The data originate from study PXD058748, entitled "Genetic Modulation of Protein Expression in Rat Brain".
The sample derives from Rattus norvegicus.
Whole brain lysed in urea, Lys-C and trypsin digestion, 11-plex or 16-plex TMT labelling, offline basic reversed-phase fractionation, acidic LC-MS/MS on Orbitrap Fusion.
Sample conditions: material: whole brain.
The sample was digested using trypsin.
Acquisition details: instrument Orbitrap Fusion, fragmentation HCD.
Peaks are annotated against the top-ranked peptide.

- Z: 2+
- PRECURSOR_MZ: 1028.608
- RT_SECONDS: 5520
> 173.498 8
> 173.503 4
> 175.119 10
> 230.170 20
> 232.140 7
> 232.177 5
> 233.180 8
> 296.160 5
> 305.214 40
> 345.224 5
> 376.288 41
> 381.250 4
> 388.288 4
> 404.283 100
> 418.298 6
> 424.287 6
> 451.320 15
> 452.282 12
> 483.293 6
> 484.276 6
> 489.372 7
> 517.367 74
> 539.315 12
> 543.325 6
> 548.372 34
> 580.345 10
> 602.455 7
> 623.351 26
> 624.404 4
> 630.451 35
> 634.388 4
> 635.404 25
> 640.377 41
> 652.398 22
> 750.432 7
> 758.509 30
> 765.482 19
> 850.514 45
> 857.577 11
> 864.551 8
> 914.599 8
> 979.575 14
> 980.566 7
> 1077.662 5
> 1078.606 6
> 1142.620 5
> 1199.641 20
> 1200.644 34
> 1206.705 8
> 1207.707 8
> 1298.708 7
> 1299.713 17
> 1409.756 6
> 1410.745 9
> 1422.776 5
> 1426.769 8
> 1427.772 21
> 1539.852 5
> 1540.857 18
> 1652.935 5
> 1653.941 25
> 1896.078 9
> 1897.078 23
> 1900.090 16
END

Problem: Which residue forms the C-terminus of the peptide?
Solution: It is arginine (R).

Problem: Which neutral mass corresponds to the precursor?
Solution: 2055.201 Da, obtained as 2 × (m/z − 1.00728).

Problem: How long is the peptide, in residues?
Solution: Length: 16 residues.

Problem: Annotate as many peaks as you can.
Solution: 175.119 is y1; 232.140 is y2; 345.224 is y3; 543.325 is y5; 640.377 is y6; 850.514 is y8; 1142.620 is y10; 1199.641 is y11; 1298.708 is y12; 1426.769 is y13; 1539.852 is y14; 1652.935 is y15; 404.283 is b1; 517.367 is b2; 630.451 is b3; 758.509 is b4; 857.577 is b5; 914.599 is b6; 1077.662 is b7; 1206.705 is b8; 623.351 is y6-NH3; 376.288 is a1; 489.372 is a2; 602.455 is a3; 296.160 is int PPT; 305.214 is tag ion; 1207.707 is b8 iso1

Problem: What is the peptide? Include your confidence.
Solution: (tmtpro)-VLIQVGYEPLPPTIGR
Posterior probability: 0.99